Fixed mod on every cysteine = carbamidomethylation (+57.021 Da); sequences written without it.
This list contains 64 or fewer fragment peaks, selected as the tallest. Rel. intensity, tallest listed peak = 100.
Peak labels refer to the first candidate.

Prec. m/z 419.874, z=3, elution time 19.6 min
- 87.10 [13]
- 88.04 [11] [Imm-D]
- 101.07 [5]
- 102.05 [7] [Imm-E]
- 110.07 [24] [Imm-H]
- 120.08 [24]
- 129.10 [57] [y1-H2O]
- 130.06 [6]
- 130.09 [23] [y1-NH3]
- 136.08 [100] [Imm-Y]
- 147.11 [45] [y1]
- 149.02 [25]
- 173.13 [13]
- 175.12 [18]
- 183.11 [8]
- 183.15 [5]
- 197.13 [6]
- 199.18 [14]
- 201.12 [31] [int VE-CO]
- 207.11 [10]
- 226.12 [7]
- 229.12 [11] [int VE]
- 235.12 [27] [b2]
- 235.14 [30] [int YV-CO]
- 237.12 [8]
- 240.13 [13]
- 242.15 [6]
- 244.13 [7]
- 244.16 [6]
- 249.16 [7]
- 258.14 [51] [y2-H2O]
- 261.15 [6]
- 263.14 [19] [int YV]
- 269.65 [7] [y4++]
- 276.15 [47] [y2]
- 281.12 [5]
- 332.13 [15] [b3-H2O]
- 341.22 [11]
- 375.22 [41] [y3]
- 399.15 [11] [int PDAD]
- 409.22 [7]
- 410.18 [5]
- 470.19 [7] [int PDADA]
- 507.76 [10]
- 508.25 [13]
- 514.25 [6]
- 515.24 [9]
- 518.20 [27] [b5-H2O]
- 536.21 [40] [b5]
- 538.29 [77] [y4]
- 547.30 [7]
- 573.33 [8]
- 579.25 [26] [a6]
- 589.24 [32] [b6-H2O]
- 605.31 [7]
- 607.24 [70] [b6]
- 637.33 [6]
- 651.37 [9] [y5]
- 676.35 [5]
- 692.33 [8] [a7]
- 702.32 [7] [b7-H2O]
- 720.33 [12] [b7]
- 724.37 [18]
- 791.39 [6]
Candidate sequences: {"HPDADALYVEK": "99%"}
Calculated monoisotopic mass: 1256.6037 Da
Intensity explained: 73%
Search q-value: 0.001

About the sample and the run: The sample: material: salivary glands (mature females); extract: soluble protein, trypsin digest. Digestion of the proteins employed trypsin. MS instrument: Q Exactive Plus.